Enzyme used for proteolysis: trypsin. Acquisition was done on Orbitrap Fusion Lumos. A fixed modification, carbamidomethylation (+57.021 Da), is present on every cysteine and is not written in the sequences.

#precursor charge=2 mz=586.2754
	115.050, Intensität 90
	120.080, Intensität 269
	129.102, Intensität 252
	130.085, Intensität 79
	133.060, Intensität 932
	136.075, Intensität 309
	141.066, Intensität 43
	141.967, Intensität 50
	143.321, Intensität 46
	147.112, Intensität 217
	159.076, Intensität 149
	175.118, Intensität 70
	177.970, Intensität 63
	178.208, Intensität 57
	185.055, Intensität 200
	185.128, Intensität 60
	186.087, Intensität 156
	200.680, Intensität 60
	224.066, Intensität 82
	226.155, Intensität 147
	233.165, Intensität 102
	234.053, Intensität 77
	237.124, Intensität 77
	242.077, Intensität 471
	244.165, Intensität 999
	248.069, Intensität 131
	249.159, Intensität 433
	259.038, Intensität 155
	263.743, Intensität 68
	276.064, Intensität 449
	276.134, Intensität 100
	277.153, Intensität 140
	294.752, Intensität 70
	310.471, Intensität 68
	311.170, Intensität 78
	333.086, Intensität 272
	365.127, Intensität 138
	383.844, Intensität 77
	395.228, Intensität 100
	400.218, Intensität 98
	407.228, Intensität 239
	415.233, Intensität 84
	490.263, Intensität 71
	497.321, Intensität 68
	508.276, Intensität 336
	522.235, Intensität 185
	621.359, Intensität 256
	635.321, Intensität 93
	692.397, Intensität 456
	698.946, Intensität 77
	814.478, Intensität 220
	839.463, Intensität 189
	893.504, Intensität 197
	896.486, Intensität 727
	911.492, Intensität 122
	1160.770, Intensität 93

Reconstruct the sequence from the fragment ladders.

For precursor m/z 586.2754 and charge 2+: neutral mass 1170.536 Da.

y series, read from the C-terminus, beginning at water plus a proton (19.018):
y1 147.112: +128.094 = K
y2 244.165: +97.053 = P
y3 407.228: +163.063 = Y
y4 508.276: +101.048 = T
y5 621.359: +113.083 = L/I
y6 692.397: +71.038 = A
y7 839.463: +147.066 = F
y8 896.486: +57.023 = G
Subtracting the last y ion from MH+: 275.06 = tentatively C(+57.02) + D, order unknown

b-ion ladder, read starting at the N-terminus, from a single proton (1.007):
b2 276.064: +275.057 = tentatively C(+57.02) + D, order unknown
b3 333.086: +57.022 = G

Combined: <gap 275.057>GFALTYPK. These steps give only the mass of each gap. Read L as L or I.

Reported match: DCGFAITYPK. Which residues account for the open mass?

275.057 Da is DC[Carbamidomethyl], whose residues add up to 275.058.
The whole peptide comes to 1170.538 Da, against 1170.536 measured.

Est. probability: 0.99
Ion assignments: y2 = 244.165, y8 = 896.486, y6 = 692.397, b2 = 276.064, y4 = 508.276, imm(Y) = 136.075, b3 = 333.086, imm(F) = 120.080, y5 = 621.359, y1-H2O = 129.102, y3 = 407.228, y1 = 147.112, y7 = 839.463, y2-H2O = 226.155, internal CGF = 365.127, a2 = 248.069, internal GFA = 276.134, y1-NH3 = 130.085, y4-H2O = 490.263, internal AI = 185.128